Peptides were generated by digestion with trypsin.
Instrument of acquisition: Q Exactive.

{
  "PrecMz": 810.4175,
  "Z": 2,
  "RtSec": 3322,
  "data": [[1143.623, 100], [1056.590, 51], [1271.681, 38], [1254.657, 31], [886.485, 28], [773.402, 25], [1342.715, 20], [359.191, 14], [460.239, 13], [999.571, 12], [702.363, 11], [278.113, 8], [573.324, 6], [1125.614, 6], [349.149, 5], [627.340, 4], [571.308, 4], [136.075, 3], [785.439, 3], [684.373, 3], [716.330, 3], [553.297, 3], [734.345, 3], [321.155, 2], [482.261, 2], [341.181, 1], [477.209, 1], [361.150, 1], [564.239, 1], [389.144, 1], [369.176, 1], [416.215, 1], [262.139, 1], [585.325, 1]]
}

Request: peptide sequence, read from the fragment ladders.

The precursor sits at m/z 810.4175 with charge 2+, so the neutral mass is 1618.820 Da.

y series read C-terminus first; origin at water plus a proton (19.018):
y2 262.139: +243.121 = a gap (could be D + K, or R + S, in either order)
y3 359.191: +97.052 = P
y4 460.239: +101.048 = T
y5 573.324: +113.085 = L/I
y6 702.363: +129.039 = E
y7 773.402: +71.039 = A
y8 886.485: +113.083 = L/I
y9 999.571: +113.086 = L/I
y10 1056.590: +57.019 = G
y11 1143.623: +87.033 = S
y12 1271.681: +128.058 = Q
y13 1342.715: +71.034 = A
End of the y ladder to MH+: 277.11 = a gap (could be N + Y, in either order)

b ladder (N-terminus first), start = proton (1.007):
b? 278.113: +277.106 = a gap (could be N + Y, in either order)
b? 349.149: +71.036 = A
b? 477.209: +128.060 = Q
b? 564.239: +87.030 = S
b? 734.345: +170.106 = a gap (could be A + V, or G + L/I, in either order)

What the steps support is [gap 277.106]AQSGLLAELTP[gap 243.121]; they leave the rest open. Leu and Ile weigh the same, so both are written L.

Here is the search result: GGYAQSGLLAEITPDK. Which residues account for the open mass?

GGY accounts for the 277.106 gap (calc. 277.106).
DK accounts for the 243.121 gap (calc. 243.122).
The peptide's calculated mass is 1618.820 Da.

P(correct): 99%
Ions assigned: 1143.623 (y11), 1056.590 (y10), 1271.681 (y12), 1254.657 (y12-17), 886.485 (y8), 773.402 (y7), 1342.715 (y13), 359.191 (y3), 460.239 (y4), 999.571 (y9), 702.363 (y6), 278.113 (b3), 573.324 (y5), 1125.614 (y11-18), 349.149 (b4), 627.340 (y12-18(2+)), 136.075 (Imm-Y), 716.330 (b8-18), 734.345 (b8), 321.155 (a4), 341.181 (y3-18), 477.209 (b5), 564.239 (b6), 262.139 (y2)